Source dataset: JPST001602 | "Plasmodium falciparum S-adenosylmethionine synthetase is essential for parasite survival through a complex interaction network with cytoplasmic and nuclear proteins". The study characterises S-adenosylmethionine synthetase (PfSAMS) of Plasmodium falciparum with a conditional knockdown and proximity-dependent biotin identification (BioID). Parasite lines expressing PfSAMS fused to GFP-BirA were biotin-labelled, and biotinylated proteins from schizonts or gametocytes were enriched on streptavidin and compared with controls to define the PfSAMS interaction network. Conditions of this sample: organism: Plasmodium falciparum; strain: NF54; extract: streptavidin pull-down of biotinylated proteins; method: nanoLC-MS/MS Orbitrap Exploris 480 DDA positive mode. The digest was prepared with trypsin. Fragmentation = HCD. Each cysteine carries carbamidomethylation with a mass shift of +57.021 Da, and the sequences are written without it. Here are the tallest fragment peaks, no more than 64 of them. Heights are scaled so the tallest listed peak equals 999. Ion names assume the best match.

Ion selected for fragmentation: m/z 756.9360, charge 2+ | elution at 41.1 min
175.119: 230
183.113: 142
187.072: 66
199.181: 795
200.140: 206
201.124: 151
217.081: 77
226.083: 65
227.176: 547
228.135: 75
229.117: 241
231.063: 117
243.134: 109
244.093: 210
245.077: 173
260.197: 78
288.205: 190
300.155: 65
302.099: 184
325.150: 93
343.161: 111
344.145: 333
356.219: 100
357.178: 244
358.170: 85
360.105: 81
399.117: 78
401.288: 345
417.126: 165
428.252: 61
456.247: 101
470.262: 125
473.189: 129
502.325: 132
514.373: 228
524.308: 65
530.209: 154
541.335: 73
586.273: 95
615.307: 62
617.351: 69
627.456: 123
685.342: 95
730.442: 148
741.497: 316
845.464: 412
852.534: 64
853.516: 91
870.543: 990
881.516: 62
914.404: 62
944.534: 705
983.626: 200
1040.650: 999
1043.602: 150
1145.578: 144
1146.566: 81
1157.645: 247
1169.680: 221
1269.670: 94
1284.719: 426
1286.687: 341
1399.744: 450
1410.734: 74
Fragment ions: a2 (199.181); y8 (944.534); b2 (227.176); y7 (845.464); y11 (1286.687); int(DLD) (344.145); y10 (1157.645); int(LEN) (357.178); y9 (1043.602); y6 (730.442); y4 (502.325); int(DLDE) (473.189); b4 (470.262); int(ENV) (343.161); int(LENV) (456.247); b3 (356.219); y11-NH3 (1269.670); int(ENV-H2O) (325.150); y2 (260.197); y5 (617.351)
Matches:
1) ILENVVDLDELIK	99%
Theoretical neutral mass: 1511.8447 Da | Precursor error: +8.4 ppm | Bond coverage: 9 of 12 | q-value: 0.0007 | Precursor neutral mass: 1511.857 Da | Order not shown by the fragments: E10-L11, I12-K13